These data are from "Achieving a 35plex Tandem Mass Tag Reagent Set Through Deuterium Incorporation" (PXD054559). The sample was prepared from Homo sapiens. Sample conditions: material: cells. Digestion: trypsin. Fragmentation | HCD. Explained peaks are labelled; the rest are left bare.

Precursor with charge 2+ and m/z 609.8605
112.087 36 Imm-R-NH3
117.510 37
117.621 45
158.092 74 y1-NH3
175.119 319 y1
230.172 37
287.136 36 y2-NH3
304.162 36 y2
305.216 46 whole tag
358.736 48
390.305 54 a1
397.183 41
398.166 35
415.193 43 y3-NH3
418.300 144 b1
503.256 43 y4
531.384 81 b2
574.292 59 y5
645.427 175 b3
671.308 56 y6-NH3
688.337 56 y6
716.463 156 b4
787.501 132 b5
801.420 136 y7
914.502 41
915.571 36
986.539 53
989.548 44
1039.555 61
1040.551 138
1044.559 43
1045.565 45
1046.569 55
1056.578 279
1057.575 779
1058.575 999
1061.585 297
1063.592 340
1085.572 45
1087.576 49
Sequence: [TMTpro]-LLNAAQER
Conf.: 99%
Cleavages seen: 7 of 7
Source protein: DNA repair protein XRCC4 (XRCC4, Q13426)
Residues the ladder does not order: none